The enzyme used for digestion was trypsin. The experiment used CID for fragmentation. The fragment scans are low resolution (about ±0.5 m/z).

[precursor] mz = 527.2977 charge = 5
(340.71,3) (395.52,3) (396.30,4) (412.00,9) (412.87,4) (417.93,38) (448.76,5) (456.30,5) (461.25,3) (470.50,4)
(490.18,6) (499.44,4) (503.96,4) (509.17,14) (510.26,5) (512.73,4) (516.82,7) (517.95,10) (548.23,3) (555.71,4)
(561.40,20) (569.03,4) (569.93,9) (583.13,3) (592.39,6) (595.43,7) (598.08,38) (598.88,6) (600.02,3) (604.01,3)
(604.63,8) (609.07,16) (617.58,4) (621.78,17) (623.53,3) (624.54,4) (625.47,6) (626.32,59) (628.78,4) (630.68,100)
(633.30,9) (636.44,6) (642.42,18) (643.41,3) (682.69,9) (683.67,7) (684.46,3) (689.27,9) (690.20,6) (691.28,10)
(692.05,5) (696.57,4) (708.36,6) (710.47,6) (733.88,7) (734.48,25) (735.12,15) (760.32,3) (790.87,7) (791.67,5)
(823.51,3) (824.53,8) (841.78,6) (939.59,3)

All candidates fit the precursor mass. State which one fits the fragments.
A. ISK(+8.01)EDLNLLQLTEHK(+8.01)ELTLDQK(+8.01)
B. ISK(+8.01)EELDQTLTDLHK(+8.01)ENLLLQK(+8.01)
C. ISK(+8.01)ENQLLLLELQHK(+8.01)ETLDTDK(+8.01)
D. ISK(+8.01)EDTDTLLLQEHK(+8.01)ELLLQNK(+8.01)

The answer is B, ISK(+8.01)EELDQTLTDLHK(+8.01)ENLLLQK(+8.01). Matched fragment ions of the b and y series: 9 for A, 21 for B, 5 for C and 9 for D.

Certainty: very strong
Ions assigned: 396.30: y3 | 509.17: y4 | 510.26: y4+i | 569.93: y9(2+) | 595.43: b5 | 626.32: y10(2+) | 633.30: b16(3+) | 642.42: y16(3+) | 682.69: b12-H2O(2+) or b12-NH3(2+) | 691.28: b12(2+) or b6-NH3 | 708.36: b6 | 734.48: y12(2+) | 823.51: b7